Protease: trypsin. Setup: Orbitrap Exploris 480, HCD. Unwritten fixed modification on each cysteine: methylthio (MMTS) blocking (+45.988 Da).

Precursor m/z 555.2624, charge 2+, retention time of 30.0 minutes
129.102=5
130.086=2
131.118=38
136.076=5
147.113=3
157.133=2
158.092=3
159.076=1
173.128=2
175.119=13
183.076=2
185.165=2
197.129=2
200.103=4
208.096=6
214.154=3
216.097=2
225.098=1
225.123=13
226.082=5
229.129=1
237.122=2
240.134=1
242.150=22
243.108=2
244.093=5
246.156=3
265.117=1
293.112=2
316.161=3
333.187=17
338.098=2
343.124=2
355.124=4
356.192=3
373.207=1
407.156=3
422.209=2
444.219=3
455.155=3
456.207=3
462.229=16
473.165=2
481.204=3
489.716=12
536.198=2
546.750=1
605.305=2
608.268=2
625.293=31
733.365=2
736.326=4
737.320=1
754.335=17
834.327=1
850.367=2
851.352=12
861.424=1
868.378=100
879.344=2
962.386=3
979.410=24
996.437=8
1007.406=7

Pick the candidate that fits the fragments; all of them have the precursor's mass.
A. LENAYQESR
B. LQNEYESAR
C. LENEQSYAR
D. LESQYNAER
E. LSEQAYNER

B
b and y ions that find a matching peak: 2 for A, 10 for B, 3 for C, 2 for D and 2 for E.

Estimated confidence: 99%
Matched peaks: y1 (175.119), y2 (246.156), y3 (333.187), y4 (462.229), y5 (625.293), y6 (754.335), y7 (868.378), y8 (996.437), b2 (242.150), b3 (356.192), y1-NH3 (158.092), y2-NH3 (229.129), y3-NH3 (316.161), y4-H2O (444.219), y5-NH3 (608.268), y6-H2O (736.326), y7-H2O (850.367), y7-NH3 (851.352), y8-NH3 (979.410), y8-H2O(2+) (489.716), b2-NH3 (225.123), a2 (214.154), precursor-NH3(2+) (546.750), int SA (159.076), int NE-CO (216.097), int NE-H2O (226.082), int QN (243.108), int NE (244.093), int EY-CO (265.117), int EY (293.112), int NEY (407.156), int NEYE (536.198), imm. Y (136.076)